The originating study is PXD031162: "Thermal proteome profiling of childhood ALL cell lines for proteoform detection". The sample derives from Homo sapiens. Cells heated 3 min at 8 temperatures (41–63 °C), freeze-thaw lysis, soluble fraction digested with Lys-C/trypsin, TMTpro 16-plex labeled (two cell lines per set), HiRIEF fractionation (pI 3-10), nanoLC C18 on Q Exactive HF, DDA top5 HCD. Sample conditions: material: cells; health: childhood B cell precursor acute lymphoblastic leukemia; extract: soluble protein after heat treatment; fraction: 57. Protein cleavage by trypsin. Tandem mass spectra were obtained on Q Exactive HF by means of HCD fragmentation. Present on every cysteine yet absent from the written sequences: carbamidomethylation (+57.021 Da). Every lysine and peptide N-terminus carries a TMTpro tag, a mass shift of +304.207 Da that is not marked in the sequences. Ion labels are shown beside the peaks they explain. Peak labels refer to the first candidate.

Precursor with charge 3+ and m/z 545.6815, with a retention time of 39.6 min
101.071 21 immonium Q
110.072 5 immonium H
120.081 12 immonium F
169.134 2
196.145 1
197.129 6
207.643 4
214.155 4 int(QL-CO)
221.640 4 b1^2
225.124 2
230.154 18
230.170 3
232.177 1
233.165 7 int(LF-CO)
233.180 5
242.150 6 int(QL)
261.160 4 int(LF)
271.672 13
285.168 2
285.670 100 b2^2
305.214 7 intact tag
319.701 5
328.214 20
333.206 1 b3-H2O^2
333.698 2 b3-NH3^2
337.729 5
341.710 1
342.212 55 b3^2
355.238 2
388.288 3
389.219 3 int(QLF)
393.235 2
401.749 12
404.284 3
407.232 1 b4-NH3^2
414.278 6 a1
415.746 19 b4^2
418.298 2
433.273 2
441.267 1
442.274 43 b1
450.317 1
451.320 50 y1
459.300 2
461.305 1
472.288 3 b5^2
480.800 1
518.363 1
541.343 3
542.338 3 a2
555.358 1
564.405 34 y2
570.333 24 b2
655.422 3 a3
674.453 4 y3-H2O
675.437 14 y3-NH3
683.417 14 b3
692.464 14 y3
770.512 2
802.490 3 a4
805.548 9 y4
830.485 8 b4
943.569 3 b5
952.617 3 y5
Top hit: HQLFLQLK, near certain
Mods: only the fixed ones
Elemental formula: C65[13C]14H129N15[15N]4O17
Calculated monoisotopic mass: 1634.0165 Da
Error: +3.8 ppm
Bond coverage: 7 of 7
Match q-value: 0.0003
Protein: G protein pathway suppressor 2 (GPS2, Q13227)
Location: 84-91
Organism: Homo sapiens
Neutral mass: 1634.023 Da
Residues the ladder does not order: none